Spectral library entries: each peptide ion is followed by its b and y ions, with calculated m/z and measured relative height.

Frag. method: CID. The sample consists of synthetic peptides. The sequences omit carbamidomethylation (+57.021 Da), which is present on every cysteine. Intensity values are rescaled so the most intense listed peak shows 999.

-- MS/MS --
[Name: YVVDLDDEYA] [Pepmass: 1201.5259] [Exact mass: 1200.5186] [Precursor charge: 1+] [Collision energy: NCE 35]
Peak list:
477.234(50) "b4"
590.318(50) "b5"
705.345(180) "b6"
725.299(60) "y6"
820.372(170) "b7"
840.326(70) "y7"
939.394(70) "y8"
949.415(460) "b8"
1112.478(999) "b9"

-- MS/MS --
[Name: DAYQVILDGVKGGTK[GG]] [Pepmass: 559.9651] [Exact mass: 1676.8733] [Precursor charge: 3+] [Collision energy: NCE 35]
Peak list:
187.071(70) "b2"
261.156(50) "y1"
302.674(30) "y5^2"
350.135(130) "b3"
352.208(20) "y6^2"
362.203(20) "y2"
380.719(60) "y7^2"
419.225(10) "y3"
438.233(190) "y8^2"
476.246(80) "y4"
478.193(100) "b4"
494.775(210) "y9^2"
551.317(569) "y10^2"
577.262(100) "b5"
600.851(999) "y11^2"
604.341(50) "y5"
658.846(20) "b13^2"
664.880(539) "y12^2"
690.346(90) "b6"
703.410(10) "y6"
709.370(30) "b14^2"
746.412(949) "y13^2"
760.431(40) "y7"
781.930(20) "y14^2"
803.430(30) "b7"
875.458(40) "y8"
918.457(20) "b8"
988.542(20) "y9"
1074.547(20) "b10"

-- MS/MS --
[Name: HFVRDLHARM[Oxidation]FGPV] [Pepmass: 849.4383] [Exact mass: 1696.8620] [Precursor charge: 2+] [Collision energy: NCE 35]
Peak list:
272.160(10) "y3"
285.135(30) "b2"
384.203(30) "b3"
397.205(10) "y7^2"
419.229(20) "y4"
522.276(30) "y9^2"
540.304(140) "b4"
566.264(30) "y5"
566.810(180) "b9^2"
640.327(70) "b10^2"
655.331(999) "b5"
657.840(120) "y11^2"
707.375(40) "y12^2"
713.862(220) "b11^2"
722.365(60) "y6"
742.372(90) "b12^2"
768.415(539) "b6"
780.909(30) "y13^2"
790.899(90) "b13^2"
793.403(90) "y7"
905.474(70) "b7"
930.461(50) "y8"
976.511(80) "b8"
1043.546(539) "y9"
1132.612(40) "b9"
1158.572(150) "y10"
1314.674(10) "y11"

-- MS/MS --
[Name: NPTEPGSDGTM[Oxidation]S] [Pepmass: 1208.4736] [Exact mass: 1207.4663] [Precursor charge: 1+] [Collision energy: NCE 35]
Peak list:
767.288(999) "y8"
798.326(40) "b8"
896.330(90) "y9"
956.396(30) "b10"
997.378(70) "y10"
1094.431(180) "y11"
1103.431(80) "b11"

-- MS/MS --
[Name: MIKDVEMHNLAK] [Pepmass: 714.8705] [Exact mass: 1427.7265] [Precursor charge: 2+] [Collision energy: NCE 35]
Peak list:
218.150(30) "y2"
245.132(40) "b2"
331.234(60) "y3"
357.192(80) "y6^2"
358.686(30) "b6^2"
373.227(50) "b3"
424.206(20) "b7^2"
445.277(150) "y4"
471.247(70) "y8^2"
488.254(250) "b4"
492.736(20) "b8^2"
528.761(40) "y9^2"
549.757(60) "b9^2"
582.336(180) "y5"
587.322(210) "b5"
592.808(999) "y10^2"
606.299(80) "b10^2"
641.818(240) "b11^2"
649.350(170) "y11^2"
842.419(340) "y7"
847.405(70) "b7"
941.487(290) "y8"
984.464(170) "b8"
1056.514(509) "y9"
1098.507(70) "b9"
1184.609(160) "y10"
1211.591(110) "b10"
1282.628(140) "b11"

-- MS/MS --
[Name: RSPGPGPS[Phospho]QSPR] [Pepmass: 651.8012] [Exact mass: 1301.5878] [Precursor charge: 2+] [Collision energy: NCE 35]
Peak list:
244.140(569) "b2"
272.172(569) "y2"
276.648(140) "b6^2"
325.174(20) "b7^2"
341.193(280) "b3"
359.204(579) "y3"
376.160(80) "y6^2"
398.215(430) "b4"
404.671(150) "y7^2"
453.197(140) "y8^2"
472.703(120) "b9^2"
487.262(659) "y4"
495.267(150) "b5"
516.219(90) "b10^2"
530.235(150) "y10^2"
552.289(220) "b6"
564.745(200) "b11^2"
573.751(509) "y11^2"
654.261(30) "y5"
751.313(150) "y6"
808.335(190) "y7"
816.340(160) "b8"
905.388(300) "y8"
944.399(559) "b9"
962.409(320) "y9"
1031.431(210) "b10"
1059.462(999) "y10"
1128.483(90) "b11"
1146.494(30) "y11"

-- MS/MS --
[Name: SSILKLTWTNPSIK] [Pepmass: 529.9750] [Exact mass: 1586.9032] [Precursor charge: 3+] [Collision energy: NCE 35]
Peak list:
175.071(50) "b2"
260.197(30) "y2"
288.155(40) "b3"
330.190(30) "y6^2"
372.237(30) "b7^2"
401.239(40) "b4"
423.229(80) "y7^2"
444.282(110) "y4"
465.276(70) "b8^2"
473.753(60) "y8^2"
515.800(60) "b9^2"
558.325(80) "y5"
572.822(20) "b10^2"
594.343(120) "y10^2"
621.348(20) "b11^2"
642.419(110) "b6"
650.885(320) "y11^2"
659.372(120) "y6"
664.864(20) "b12^2"
707.427(999) "y12^2"
721.406(120) "b13^2"
743.466(50) "b7"
750.943(50) "y13^2"
845.452(40) "y7"
929.545(20) "b8"

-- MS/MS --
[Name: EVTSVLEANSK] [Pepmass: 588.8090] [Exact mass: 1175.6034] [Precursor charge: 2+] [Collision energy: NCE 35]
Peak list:
229.118(40) "b2"
234.145(30) "y2"
330.166(30) "b3"
331.179(20) "y6^2"
348.188(120) "y3"
380.714(60) "y7^2"
417.198(30) "b4"
419.225(290) "y4"
424.230(20) "y8^2"
474.753(200) "y9^2"
516.266(160) "b5"
548.267(460) "y5"
629.350(70) "b6"
661.352(999) "y6"
758.393(40) "b7"
760.420(120) "y7"
829.430(40) "b8"
847.452(130) "y8"
943.473(20) "b9"
948.500(250) "y9"
1030.505(10) "b10"

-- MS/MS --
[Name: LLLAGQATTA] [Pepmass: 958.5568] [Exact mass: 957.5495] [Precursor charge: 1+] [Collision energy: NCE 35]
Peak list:
340.259(29) "b3"
363.187(14) "y4"
411.297(100) "b4"
468.318(29) "b5"
491.246(71) "y5"
548.267(171) "y6"
596.377(428) "b6"
619.305(200) "y7"
667.414(599) "b7"
732.389(414) "y8"
768.461(913) "b8"
869.509(999) "b9"

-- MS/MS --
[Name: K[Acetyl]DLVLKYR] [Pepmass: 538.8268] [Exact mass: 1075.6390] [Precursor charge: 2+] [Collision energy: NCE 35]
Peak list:
175.119(50) "y1"
286.140(390) "b2"
338.182(430) "y2"
339.719(50) "y5^2"
396.261(320) "y6^2"
399.224(649) "b3"
451.771(70) "b7^2"
453.774(60) "y7^2"
466.277(490) "y3"
498.292(250) "b4"
579.361(999) "y4"
611.376(110) "b5"
678.430(539) "y5"
739.471(20) "b6"
791.514(709) "y6"
902.535(100) "b7"
906.541(150) "y7"

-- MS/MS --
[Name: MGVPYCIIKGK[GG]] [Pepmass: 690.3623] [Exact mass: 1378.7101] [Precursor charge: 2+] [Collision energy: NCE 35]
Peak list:
261.156(30) "y1"
288.138(30) "b3"
318.177(60) "y2"
416.739(30) "y6^2"
446.272(100) "y3"
498.271(10) "y7^2"
546.797(999) "y8^2"
548.254(30) "b5"
559.356(100) "y4"
560.288(20) "b10^2"
596.331(80) "y9^2"
624.842(40) "y10^2"
672.440(170) "y5"
708.284(10) "b6"
821.368(40) "b7"
832.471(80) "y6"
934.453(50) "b8"
995.534(30) "y7"
1062.547(30) "b9"
1092.587(190) "y8"

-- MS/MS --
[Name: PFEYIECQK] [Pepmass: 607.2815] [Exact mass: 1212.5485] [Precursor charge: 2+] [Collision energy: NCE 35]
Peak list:
245.128(270) "b2"
275.171(20) "y2"
374.171(330) "b3"
435.202(210) "y3"
485.221(60) "y7^2"
537.234(260) "b4"
558.755(60) "y8^2"
564.245(480) "y4"
650.318(150) "b5"
677.329(430) "y5"
779.361(170) "b6"
840.392(759) "y6"
939.392(40) "b7"
969.435(999) "y7"
1067.450(80) "b8"
1116.503(220) "y8"